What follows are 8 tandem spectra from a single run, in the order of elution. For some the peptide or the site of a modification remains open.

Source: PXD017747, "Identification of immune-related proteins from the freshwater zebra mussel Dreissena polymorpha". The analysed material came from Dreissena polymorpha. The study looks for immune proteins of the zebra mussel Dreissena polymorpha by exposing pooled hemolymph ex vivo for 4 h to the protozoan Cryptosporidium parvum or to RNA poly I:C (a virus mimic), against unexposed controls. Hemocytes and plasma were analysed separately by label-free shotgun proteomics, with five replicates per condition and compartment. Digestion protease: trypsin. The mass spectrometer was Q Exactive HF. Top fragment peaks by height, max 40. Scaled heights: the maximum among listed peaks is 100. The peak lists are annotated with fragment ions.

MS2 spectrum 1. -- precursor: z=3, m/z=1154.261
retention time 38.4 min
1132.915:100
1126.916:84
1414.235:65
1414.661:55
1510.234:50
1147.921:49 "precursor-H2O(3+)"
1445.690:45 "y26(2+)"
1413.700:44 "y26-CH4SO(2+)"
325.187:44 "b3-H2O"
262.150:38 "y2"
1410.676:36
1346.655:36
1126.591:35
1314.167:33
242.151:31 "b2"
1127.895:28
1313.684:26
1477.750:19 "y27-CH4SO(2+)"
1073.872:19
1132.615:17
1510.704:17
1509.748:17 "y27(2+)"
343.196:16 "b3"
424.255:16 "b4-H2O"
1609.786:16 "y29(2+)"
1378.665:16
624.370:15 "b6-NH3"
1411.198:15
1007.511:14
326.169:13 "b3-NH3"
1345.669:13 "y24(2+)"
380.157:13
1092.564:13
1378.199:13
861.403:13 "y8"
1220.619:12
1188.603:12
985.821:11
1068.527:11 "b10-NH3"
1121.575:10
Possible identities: {"QLTVKAEGEEKQTNQAVLISM(+15.99)QRPGSQTESR as its M+1 isotope": 0.60, "something unlisted": 0.40}
Precursor neutral mass: 3459.761 Da (M+1 peak)

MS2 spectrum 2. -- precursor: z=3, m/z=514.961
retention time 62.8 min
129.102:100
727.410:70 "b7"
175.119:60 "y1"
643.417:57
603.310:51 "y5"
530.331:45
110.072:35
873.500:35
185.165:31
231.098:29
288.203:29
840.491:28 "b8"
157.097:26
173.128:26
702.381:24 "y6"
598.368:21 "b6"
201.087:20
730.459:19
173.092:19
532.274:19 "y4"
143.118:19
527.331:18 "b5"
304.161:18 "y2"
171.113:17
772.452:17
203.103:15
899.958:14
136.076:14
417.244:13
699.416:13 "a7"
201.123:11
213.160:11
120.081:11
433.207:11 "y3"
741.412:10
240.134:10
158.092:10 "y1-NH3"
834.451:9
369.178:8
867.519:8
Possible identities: {"RLSAVAELVAVEER as its M+1 isotope": 0.99}
Theoretical neutral mass: 1540.8573 Da; Matched intensity: 34%; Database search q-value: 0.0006; Precursor neutral mass: 1541.861 Da (M+1 peak)

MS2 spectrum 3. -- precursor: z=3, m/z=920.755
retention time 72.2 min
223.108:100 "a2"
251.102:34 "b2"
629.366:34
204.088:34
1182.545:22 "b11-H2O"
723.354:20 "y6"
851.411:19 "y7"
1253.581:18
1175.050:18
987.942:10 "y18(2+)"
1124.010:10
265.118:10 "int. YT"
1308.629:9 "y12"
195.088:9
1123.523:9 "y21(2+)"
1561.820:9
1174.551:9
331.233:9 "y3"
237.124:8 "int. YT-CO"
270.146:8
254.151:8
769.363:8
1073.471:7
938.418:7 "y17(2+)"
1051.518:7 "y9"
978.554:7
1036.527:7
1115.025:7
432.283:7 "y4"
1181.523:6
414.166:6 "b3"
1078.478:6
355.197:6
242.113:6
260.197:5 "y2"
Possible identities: {"SYYTGTIVNSNTEGEASIQC(+57.02)MTAIK with a sodium ion in place of a proton (+21.982 Da) (unlocalised)": 0.90}
Precursor neutral mass: 2759.243 Da

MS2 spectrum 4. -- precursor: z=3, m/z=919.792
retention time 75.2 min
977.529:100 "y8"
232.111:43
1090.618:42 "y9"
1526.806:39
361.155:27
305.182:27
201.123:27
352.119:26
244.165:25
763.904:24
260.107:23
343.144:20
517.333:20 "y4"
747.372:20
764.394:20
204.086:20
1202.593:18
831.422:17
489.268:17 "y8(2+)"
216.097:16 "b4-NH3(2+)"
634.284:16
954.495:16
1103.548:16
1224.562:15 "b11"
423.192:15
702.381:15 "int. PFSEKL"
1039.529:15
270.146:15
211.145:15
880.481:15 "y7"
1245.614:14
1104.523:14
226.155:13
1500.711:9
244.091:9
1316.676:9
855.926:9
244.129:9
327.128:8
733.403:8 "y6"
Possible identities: {"GFN(+0.98)KENIDFSAQDTVLPFSEKLEK": 0.40, "GFNKEN(+0.98)IDFSAQDTVLPFSEKLEK": 0.35, "GFNKENIDFSAQ(+0.98)DTVLPFSEKLEK": 0.05, "something unlisted": 0.20}
Precursor neutral mass: 2756.354 Da

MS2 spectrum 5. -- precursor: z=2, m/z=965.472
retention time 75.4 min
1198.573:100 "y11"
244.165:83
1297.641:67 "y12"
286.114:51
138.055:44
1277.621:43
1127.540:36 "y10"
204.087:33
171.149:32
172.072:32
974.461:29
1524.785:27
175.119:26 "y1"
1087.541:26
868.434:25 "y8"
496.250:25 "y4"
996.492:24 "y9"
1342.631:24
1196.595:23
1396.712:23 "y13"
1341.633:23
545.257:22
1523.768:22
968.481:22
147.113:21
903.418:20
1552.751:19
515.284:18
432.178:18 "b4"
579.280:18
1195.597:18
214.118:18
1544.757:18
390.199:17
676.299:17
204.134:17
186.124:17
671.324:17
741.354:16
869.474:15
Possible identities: {"STQDTVVAMQAMAVYSAR as its M+1 isotope": 0.99}
Theoretical neutral mass: 1927.9132 Da; Matched intensity: 30%; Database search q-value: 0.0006; Precursor neutral mass: 1928.929 Da (M+1 peak)

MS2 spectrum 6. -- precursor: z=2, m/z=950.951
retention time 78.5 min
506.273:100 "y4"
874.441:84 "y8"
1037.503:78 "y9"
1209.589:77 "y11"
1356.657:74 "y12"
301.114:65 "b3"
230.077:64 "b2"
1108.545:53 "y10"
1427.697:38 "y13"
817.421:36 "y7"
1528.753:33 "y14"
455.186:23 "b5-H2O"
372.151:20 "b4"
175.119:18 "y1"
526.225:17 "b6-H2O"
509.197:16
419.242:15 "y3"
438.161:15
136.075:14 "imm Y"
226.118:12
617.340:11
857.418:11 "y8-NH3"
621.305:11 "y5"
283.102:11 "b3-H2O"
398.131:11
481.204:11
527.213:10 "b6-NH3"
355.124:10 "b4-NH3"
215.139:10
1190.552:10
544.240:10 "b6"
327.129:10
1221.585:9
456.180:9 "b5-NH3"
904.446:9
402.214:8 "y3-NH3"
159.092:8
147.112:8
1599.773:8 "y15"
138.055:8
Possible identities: {"DNAATAFTAYGPVDSPFR as its M+1 isotope": 0.99}
Theoretical neutral mass: 1898.8799 Da; Matched intensity: 86%; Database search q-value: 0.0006; Precursor neutral mass: 1899.887 Da (M+1 peak)

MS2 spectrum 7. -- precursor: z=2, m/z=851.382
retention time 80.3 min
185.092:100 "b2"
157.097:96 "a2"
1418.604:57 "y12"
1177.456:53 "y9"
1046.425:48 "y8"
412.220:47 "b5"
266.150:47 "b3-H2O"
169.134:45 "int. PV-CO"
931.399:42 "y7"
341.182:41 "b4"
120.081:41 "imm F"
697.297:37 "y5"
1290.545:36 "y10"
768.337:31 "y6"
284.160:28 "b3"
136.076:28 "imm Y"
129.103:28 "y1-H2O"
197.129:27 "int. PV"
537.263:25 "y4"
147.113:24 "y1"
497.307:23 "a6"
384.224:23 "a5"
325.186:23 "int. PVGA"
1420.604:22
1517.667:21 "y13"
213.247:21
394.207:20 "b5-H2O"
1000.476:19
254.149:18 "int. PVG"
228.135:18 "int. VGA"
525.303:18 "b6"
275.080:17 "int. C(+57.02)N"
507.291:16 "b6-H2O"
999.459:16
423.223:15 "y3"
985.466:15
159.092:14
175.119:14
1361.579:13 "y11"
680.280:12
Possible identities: {"SPVGALMDYAC(+57.02)NFEK": 0.75, "something unlisted": 0.25}
Precursor neutral mass: 1700.749 Da

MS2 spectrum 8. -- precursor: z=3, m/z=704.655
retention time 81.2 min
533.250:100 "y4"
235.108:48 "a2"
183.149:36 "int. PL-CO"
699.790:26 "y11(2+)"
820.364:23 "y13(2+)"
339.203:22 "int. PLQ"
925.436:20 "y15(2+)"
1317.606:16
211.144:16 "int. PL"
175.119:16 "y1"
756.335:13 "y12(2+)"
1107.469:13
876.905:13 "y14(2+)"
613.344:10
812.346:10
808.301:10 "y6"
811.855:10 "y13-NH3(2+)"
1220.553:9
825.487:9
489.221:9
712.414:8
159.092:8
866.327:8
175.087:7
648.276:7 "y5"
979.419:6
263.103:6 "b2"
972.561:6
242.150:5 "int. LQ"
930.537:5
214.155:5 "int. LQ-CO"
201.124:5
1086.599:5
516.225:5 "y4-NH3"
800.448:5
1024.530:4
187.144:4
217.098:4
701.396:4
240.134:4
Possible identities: {"DFPLQLPQETLC(+57.02)DPTC(+57.02)R and a sodium ion in place of a proton (+21.982 Da), position not fixed by the fragments": 0.90}
Precursor neutral mass: 2110.943 Da